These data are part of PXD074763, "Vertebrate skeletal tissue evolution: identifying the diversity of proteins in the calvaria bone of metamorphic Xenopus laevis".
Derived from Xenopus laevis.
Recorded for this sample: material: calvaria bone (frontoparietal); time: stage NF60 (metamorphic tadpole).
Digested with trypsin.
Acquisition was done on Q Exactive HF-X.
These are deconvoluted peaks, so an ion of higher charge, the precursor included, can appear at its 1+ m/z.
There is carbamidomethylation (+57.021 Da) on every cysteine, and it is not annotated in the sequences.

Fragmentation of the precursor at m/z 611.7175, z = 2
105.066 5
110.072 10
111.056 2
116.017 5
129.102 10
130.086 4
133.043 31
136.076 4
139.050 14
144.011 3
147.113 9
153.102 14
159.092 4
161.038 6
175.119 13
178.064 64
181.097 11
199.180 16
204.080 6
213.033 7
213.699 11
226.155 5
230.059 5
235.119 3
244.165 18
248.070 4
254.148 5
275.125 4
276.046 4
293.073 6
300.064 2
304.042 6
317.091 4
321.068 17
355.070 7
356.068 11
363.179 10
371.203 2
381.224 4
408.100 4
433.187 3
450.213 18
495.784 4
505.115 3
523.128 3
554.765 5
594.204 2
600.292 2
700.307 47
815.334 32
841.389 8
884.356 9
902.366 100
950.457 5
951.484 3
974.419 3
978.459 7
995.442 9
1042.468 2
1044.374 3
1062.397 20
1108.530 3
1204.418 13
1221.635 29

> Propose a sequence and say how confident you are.
CCSDSYSGMR, 0.99

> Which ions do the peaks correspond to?
y1 (175.119), y3 (363.179), y4 (450.213), y6 (700.307), y7 (815.334), y8 (902.366), y9 (1062.397), b2 (321.068), b3 (408.100), b4 (523.128), y4-NH3 (433.187), y8-H2O (884.356), b4-H2O (505.115), a1 (133.043), a2 (293.073), int. CS-H2O (230.059), int. CS (248.070), immonium Y (136.076)

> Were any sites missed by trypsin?
No missed cleavages.